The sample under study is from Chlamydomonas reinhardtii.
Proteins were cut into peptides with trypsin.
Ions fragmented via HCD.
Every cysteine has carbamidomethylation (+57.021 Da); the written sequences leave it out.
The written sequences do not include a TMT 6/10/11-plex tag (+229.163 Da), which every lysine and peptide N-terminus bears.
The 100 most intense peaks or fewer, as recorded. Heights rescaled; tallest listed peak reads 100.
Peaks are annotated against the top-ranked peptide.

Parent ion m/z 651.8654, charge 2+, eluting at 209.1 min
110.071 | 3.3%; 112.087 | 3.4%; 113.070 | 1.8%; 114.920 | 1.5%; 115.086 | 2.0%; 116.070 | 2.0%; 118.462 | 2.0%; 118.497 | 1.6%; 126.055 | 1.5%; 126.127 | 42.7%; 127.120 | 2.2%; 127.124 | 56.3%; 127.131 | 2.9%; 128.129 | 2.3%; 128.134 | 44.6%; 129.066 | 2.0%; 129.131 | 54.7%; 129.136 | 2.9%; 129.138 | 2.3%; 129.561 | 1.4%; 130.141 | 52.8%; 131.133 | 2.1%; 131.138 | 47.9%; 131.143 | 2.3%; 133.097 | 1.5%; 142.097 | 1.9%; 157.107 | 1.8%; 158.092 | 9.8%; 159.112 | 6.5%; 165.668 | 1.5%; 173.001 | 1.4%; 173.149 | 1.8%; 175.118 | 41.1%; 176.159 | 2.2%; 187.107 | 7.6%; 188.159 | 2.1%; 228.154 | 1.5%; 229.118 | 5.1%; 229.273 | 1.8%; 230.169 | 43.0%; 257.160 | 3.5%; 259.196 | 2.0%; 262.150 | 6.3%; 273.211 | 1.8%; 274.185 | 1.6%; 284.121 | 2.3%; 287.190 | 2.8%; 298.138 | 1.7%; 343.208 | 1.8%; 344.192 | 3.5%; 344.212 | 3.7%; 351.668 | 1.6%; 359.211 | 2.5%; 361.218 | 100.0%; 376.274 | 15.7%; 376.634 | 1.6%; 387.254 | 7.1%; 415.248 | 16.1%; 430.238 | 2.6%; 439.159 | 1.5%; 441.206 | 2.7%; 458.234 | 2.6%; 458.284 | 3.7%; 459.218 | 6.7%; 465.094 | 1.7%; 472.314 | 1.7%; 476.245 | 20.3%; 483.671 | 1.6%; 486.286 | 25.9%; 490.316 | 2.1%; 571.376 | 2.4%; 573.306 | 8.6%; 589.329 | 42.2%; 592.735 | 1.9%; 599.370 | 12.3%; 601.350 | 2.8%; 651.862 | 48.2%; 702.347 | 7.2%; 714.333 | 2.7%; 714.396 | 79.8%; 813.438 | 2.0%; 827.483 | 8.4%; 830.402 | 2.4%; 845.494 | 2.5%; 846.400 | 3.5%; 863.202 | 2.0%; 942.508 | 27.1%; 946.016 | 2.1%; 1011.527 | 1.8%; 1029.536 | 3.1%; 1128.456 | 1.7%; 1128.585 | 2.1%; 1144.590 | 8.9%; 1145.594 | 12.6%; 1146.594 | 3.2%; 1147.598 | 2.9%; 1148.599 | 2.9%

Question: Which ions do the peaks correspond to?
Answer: 175.118 [y1], 274.185 [y2], 361.218 [y3], 476.245 [y4], 589.329 [y5], 287.190 [b1], 344.212 [b2], 415.248 [b3], 486.286 [b4], 599.370 [b5], 714.396 [b6], 827.483 [b7], 942.508 [b8], 1029.536 [b9], 157.107 [y1-H2O], 158.092 [y1-NH3], 257.160 [y2-NH3], 343.208 [y3-H2O], 344.192 [y3-NH3], 458.234 [y4-H2O], 459.218 [y4-NH3], 1011.527 [b9-H2O], 259.196 [a1], 387.254 [a3], 571.376 [a5], 651.862 [prec^2], 129.066 [int(GA)], 159.112 [int(SV-CO)], 187.107 [int(SV)], 229.118 [int(LD)], 112.087 [R-NH3 immonium], 230.169 [whole tag], 126.127 [reporter], 127.120 [reporter], 127.124 [reporter], 127.131 [reporter], 128.129 [reporter], 128.134 [reporter], 129.131 [reporter], 129.136 [reporter], 129.138 [reporter], 130.141 [reporter], 131.133 [reporter], 131.138 [reporter], 131.143 [reporter]

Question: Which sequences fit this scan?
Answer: GGAALDIN(deam)SVR 0.99

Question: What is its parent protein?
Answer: Dynein gamma chain, flagellar outer arm (ODA2, Q39575), residues 3767 to 3777 (shared; other genes: 1).

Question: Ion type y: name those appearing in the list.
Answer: y1, y2, y3, y4 and y5.

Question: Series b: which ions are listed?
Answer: b1, b2, b3, b4, b5, b6, b7, b8 and b9.